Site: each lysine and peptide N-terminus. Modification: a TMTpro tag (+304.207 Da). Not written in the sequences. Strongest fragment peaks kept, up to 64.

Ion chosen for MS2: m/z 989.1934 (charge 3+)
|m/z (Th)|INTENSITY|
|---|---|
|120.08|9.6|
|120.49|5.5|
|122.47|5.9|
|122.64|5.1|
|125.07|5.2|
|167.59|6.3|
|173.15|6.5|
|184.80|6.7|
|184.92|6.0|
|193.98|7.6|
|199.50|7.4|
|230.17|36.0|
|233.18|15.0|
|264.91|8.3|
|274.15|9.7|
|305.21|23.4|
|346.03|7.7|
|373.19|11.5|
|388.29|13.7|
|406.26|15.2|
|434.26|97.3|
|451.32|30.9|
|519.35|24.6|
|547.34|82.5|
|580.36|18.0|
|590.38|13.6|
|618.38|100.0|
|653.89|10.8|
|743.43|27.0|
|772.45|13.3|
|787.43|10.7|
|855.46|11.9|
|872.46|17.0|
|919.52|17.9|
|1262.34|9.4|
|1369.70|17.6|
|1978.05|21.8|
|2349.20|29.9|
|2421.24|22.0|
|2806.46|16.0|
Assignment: EIAPGFAYSEYEKEYEK (0.99)
Modifications: only the fixed ones
Molecular formula: C119[13C]21H208N22[15N]6O41
Precursor error: +0.2 ppm
Bonds covered: 10 of 16
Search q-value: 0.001
Protein: Titin (Ttn, A2ASS6)
Protein positions: 1206-1222
Neutral mass: 2964.558 Da
Termini: one end was not made by the enzyme
Order not fixed by the main ion series: P4-G5, A7-E10, Y11-K13
Peaks accounted for:
- b3+, 618.38
- b1+, 434.26
- b2+, 547.34
- y1+, 451.32
- y3+, 743.43
- a2+, 519.35
- cleaved tag, 305.21
- y2+, 580.36
- b6+, 919.52
- b10+, 1369.70
- y4+, 872.46
- a1+, 406.26
- a3+, 590.38
- b5+, 772.45
- int APGF, 373.19
- imm F, 120.08

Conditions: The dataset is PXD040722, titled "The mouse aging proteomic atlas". The biological source of the sample is Mus musculus. Sample details: strain: C57BL/6J; genotype: wild type; mixed in run: ages 6, 15, 24 and 30 months. The sample was digested using trypsin. The measurements were made on Orbitrap Fusion Lumos.